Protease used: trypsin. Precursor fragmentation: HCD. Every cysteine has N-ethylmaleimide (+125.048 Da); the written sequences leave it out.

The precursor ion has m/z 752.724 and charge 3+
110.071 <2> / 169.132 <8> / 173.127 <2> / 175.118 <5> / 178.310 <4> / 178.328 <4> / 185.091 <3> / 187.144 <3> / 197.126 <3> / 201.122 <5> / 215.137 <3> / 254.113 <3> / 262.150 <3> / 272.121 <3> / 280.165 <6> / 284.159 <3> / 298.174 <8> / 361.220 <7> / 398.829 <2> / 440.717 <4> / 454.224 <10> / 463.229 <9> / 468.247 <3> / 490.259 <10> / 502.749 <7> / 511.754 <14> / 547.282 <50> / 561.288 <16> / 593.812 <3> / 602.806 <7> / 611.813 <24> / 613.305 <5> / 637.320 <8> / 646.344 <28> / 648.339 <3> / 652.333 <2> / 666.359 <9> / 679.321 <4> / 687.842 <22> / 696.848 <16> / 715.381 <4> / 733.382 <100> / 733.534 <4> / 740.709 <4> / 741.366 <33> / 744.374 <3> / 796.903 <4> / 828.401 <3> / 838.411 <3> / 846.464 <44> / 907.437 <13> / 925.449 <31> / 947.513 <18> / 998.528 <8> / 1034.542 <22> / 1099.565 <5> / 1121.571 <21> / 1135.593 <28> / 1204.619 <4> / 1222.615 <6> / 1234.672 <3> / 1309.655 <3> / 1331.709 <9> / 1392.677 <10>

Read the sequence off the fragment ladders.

The neutral mass calculated from the precursor m/z 752.724 and charge 3+ is 2255.150 Da.

y fragments, read from the C-terminus, starting with one water and one proton (19.018):
y1 175.118: +156.100 = R
y2 262.150: +87.032 = S
y3 361.220: +99.070 = V
y4 490.259: +129.039 = E
y5 547.282: +57.023 = G
y6 646.344: +99.062 = V
y7 733.382: +87.038 = S
y8 846.464: +113.082 = L/I
y9 947.513: +101.049 = T
y10 1034.542: +87.029 = S
y11 1135.593: +101.051 = T
y13 1331.709: +196.116 = a gap, perhaps P + V
Delta (MH+ - last y): 924.45 = a stretch that the mass alone does not identify

b ions in order from the N-terminus, measured from a proton (1.007):
b2 201.122: +200.115 = a gap, perhaps L/I + S, or T + V
b(n) 613.305: +412.183 = a stretch that the mass alone does not identify
b(n) 741.366: +128.061 = Q
b(n) 838.411: +97.045 = P
b(n) 925.449: +87.038 = S
b(n) 1121.571: +196.122 = a gap, perhaps P + V
b(n) 1222.615: +101.044 = T
b(n) 1309.655: +87.040 = S

Reading, N- to C-terminus: [200.115][412.183]QPS[196.122]TSTLSVGEVSR (unresolved stretches are given as masses). Each L may be isoleucine.

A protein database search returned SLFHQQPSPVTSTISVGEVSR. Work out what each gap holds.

200.115: SL, 200.116 by calculation
412.183: FHQ, 412.186 by calculation
196.122: PV, 196.121 by calculation
Whole peptide: calculated 2255.155 Da, measured 2255.150.

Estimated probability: 99%
Peak assignments: 175.118 y1 | 262.150 y2 | 361.220 y3 | 490.259 y4 | 547.282 y5 | 646.344 y6 | 733.382 y7 | 846.464 y8 | 947.513 y9 | 1034.542 y10 | 1135.593 y11 | 1331.709 y13 | 666.359 y13 2+ | 201.122 b2 | 613.305 b5 | 741.366 b6 | 838.411 b7 | 925.449 b8 | 463.229 b8 2+ | 511.754 b9 2+ | 1121.571 b10 | 561.288 b10 2+ | 1222.615 b11 | 611.813 b11 2+ | 1309.655 b12 | 907.437 b8-H2O | 454.224 b8-H2O 2+ | 502.749 b9-H2O 2+ | 602.806 b11-H2O 2+ | 1392.677 b13-H2O | 696.848 b13-H2O 2+ | 796.903 b15-H2O 2+ | 173.127 a2 | 169.132 int PV-CO | 185.091 int PS | 187.144 int TI-CO | 197.126 int PV | 215.137 int TI | 280.165 int PVT-H2O | 284.159 int SPV | 298.174 int PVT | 110.071 immonium H